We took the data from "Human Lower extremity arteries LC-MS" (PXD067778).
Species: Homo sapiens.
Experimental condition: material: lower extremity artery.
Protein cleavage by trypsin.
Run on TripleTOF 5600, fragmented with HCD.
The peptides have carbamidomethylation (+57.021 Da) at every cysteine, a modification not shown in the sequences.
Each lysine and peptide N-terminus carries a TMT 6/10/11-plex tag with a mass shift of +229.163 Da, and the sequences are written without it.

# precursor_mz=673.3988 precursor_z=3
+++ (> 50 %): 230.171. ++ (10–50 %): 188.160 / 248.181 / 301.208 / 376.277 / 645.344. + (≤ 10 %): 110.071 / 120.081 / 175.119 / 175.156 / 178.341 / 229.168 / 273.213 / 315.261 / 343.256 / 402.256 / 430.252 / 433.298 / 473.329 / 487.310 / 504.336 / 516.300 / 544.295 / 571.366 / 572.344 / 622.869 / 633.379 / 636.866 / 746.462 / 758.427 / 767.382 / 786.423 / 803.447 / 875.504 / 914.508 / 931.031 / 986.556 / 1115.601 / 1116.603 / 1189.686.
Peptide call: AENELKELEQK
Posterior probability: 99%
Mods: only the fixed ones
Chemical formula: C80[13C]12H155N18[15N]3O28
Error: +4.0 ppm
Explained intensity: 62%
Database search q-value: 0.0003
Taxon: Homo sapiens
Observed mass: 2017.175 Da
Order not shown by the fragments: E4-L5
Identified fragments: y1 = 376.277; y2 = 504.336; y3 = 633.379; y4 = 746.462; y5 = 875.504; b1 = 301.208; b2 = 430.252; b3 = 544.295; b5 = 786.423; b6(2+) = 572.344; b7(2+) = 636.866; y2-NH3 = 487.310; a1 = 273.213; a2 = 402.256; a3 = 516.300; a5 = 758.427; whole tag = 230.171